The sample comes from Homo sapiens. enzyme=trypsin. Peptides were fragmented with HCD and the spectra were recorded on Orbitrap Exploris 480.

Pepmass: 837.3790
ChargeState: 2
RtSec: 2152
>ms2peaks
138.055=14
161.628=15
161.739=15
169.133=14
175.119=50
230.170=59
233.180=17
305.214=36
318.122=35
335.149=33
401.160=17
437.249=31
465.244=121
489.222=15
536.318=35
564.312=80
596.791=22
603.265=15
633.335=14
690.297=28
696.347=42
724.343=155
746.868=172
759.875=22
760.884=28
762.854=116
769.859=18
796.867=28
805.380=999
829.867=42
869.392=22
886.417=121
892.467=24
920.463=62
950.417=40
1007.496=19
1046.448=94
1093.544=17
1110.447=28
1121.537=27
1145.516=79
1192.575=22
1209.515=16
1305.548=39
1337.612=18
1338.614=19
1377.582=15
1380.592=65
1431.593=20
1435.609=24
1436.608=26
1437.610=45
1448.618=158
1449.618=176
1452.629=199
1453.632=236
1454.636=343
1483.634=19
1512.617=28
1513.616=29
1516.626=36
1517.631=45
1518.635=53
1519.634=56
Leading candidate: [TMTpro]-C[Carbamidomethyl]VC[Carbamidomethyl]PVSNAM[Oxidation]C[Carbamidomethyl]R
Confidence in the match: 0.99
PTMs: a TMTpro tag on the N-terminus, carbamidomethylation on C1, carbamidomethylation on C3, oxidation on M9 and carbamidomethylation on C10 | Mass error: -2.6 ppm | Explained intensity: 49% | Backbone bonds with an ion: 9 of 10 | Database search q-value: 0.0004 | Taxon: Homo sapiens
Peak identities:
805.38 → p-64^2
724.34 → b3
886.42 → y8-64
465.24 → b1
1046.45 → y9-64
564.31 → b2
1145.52 → y10-64
920.46 → b5
175.12 → y1
696.35 → a3
950.42 → y8
305.21 → intact tag
536.32 → a2
318.12 → y2-17
335.15 → y2
437.25 → a1
690.30 → y6-64
1110.45 → y9
1121.54 → b7
892.47 → a5
1192.58 → b8
1007.50 → b6
1093.54 → a7
1209.52 → y10
603.27 → y5-64
489.22 → y4-64